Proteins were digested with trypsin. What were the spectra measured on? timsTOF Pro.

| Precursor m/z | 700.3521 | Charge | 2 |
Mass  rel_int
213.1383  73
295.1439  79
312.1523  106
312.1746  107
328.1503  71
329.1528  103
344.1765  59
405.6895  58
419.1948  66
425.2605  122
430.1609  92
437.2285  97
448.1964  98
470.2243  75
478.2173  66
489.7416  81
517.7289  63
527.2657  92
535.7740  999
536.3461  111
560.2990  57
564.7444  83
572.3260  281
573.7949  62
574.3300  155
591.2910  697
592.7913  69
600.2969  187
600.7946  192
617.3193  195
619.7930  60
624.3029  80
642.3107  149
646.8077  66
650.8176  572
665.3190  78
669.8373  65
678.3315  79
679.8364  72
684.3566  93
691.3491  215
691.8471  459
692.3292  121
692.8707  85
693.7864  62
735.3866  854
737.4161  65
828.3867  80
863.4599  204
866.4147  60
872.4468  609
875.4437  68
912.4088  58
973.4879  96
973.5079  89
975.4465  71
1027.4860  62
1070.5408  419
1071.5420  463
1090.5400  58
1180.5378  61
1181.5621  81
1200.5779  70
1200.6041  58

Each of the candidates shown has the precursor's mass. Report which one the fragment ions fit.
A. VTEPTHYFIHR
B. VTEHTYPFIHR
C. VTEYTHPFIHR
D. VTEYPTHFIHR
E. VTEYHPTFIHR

Best fit: A
Per candidate, the matched b and y ions number 12 for A, 9 for B, 9 for C, 9 for D and 9 for E.

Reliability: 0.99
Fragment ions: y2-17 = 295.1439, b3-18 = 312.1523, y2 = 312.1746, b7-18^2 = 405.6895, y3 = 425.2605, int HYF = 448.1964, y8-17^2 = 527.2657, y8^2 = 535.7740, y4 = 572.3260, y9-18^2 = 591.2910, y9^2 = 600.2969, y9^2 isotope = 600.7946, y10-17^2 = 642.3107, y10^2 = 650.8176, b6 = 665.3190, p-18^2 = 691.3491, p-17^2 = 691.8471, y5 = 735.3866, b7 = 828.3867, y6 = 872.4468, y7 = 973.4879, b8 = 975.4465, y8 = 1070.5408, y8 isotope = 1071.5420, y9-18 = 1181.5621